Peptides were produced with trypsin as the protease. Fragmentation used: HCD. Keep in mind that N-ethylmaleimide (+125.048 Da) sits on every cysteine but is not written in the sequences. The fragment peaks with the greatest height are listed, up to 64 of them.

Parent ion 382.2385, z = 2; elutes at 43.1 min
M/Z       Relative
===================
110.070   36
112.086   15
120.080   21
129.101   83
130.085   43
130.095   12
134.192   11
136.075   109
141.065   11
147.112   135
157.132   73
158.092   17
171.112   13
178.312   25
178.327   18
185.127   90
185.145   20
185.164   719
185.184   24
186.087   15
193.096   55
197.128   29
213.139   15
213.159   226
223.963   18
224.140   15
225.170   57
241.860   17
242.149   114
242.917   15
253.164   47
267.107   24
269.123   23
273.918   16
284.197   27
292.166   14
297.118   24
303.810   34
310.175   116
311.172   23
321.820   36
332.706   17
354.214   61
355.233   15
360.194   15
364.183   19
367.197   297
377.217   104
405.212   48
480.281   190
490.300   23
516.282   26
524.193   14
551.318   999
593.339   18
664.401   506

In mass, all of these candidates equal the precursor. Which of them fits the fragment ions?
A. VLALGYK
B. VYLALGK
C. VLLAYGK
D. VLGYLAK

A; VLALGYK.

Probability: 98%
Annotation: 129.101 y1-H2O, 130.085 y1-NH3, 136.075 imm(Y), 147.112 y1, 157.132 LA-CO internal, 171.112 LG internal, 185.127 LA internal, 185.164 a2, 213.159 b2, 242.149 ALG internal, 284.197 b3, 292.166 y2-H2O, 310.175 y2, 332.706 y6++, 355.233 LALG internal, 367.197 y3, 405.212 ALGY internal, 480.281 y4, 551.318 y5, 664.401 y6